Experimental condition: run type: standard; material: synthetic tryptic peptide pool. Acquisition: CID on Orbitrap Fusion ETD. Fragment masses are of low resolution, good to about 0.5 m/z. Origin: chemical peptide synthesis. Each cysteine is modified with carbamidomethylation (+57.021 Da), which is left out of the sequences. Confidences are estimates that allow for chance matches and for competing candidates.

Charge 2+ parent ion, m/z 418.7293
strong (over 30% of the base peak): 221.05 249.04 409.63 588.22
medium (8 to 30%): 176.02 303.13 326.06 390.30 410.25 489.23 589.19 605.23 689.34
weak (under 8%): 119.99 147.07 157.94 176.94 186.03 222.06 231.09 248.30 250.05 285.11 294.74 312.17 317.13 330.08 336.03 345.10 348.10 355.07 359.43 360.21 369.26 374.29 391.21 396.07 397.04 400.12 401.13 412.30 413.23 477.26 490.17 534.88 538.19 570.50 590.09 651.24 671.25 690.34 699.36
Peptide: FTVENVK
Assignment confidence: high
Also possible: none close
Theoretical neutral mass: 835.4440 Da | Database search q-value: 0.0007 | Precursor neutral mass: 835.444 Da | Cleavage: one end was not made by the enzyme | Residues whose order the peaks leave open: N5-V6
Peak identities:
ion	m/z
a2	221.05
b2-H2O	231.09
b2	249.04
y5++	294.74
b3-H2O	330.08
y3	360.21
p-H2O++	409.63
y4	489.23
y4 M+1	490.17
y5	588.22
y5 M+1	589.19
y6	689.34
b6	690.34